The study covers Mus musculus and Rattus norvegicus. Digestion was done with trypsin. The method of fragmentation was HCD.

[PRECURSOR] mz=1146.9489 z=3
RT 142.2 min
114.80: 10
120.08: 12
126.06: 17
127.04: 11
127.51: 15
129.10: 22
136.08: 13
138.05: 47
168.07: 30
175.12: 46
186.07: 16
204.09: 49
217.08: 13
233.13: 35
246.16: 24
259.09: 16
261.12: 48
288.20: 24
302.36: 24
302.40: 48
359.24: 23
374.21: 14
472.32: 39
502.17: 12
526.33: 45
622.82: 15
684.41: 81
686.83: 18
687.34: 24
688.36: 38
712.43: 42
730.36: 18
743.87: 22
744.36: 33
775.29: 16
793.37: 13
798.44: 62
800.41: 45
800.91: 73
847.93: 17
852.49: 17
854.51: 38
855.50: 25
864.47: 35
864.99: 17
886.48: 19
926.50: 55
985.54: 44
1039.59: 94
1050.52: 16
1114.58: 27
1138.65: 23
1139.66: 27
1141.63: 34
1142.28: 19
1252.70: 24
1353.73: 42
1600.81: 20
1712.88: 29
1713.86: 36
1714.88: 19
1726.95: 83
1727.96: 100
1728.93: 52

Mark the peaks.
y1 +R = 175.12, y2 +L = 288.20, y3 +A = 359.24, y4 +L = 472.32, y6 +PD = 684.41, y7 +N = 798.44, y8 +Q = 926.50, y9 +L = 1039.59, y10 +V = 1138.65, y11 +N = 1252.70, y12 +T = 1353.73, y15 +PYI = 1726.95, b5 = 526.33, b7 +SV = 712.43, b8 +C[Propionamide] = 886.48, b9 +V = 985.54, b10 +E = 1114.58, b12²⁺ +EE = 686.83, b13²⁺ +N = 743.87, b14²⁺ +I = 800.41, b15 +I = 1712.88, b15-H2O²⁺ = 847.93, internal PY-CO = 233.13, internal EE = 259.09, internal PY = 261.12, internal IPY = 374.21, internal EEEN = 502.17, internal PYITNV = 688.36, imm. Y = 136.08, b12²⁺+i = 687.34, b13²⁺+i = 744.36, b14²⁺+i = 800.91, y10+i = 1139.66, b15+i = 1713.86, b15+2i = 1714.88, y15+i = 1727.96

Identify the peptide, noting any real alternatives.
1. KGQVLSVC[Propionamide]VEEENIIPYITNVLQNPDLALR [highly likely, 90%]

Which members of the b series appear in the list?
b5, b7, b8, b9, b10, b12, b13, b14 and b15.